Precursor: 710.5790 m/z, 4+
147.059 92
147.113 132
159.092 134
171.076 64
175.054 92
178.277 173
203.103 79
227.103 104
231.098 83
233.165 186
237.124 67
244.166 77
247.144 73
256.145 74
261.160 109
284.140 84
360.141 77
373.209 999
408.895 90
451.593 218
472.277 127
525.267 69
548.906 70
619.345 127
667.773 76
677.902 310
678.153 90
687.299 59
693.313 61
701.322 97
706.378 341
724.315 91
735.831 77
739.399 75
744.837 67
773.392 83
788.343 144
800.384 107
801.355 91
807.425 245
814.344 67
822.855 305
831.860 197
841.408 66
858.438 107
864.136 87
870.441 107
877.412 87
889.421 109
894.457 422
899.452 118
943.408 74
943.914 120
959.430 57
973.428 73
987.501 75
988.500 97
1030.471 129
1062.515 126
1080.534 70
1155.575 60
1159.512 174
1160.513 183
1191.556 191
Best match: (carb)-MSSEMHSLHNHLQSPWSTSFVPEK
Confidence in the match: 85%
Modifications: carbamylation on the N-terminus | Molecular formula: C123H183N35O39S2 | Precursor mass error: +0.5 ppm | Share of listed intensity explained: 47% | Bond coverage: 13 of 23 | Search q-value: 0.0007 | From protein: ORC ubiquitin ligase 1 (OBI1, Q5W0B1) | Order not fixed by the main ion series: S2-H11, P22-E23
Assignments: 147.059 a1+, 147.113 y1+, 159.092 Imm-W, 175.054 b1+, 227.103 PE internal, 247.144 FV internal, 256.145 PW-CO internal, 284.140 PW internal, 373.209 y3+, 472.277 y4+, 619.345 y5+, 667.773 b11++, 706.378 y6+, 724.315 b12++, 788.343 b13++, 807.425 y7+, 822.855 b14-H2O++, 831.860 b14++, 894.457 y8+, 973.428 b16++, 1080.534 y9+

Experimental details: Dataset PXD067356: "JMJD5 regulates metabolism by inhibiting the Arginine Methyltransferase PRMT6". Species listed for the study: Homo sapiens and Mus musculus. Experimental condition: genotype: JMJD5 catalytically dead mutant. Peptides were produced with trypsin as the protease. For these measurements the instrument was Orbitrap Fusion Lumos and fragmentation was done by HCD.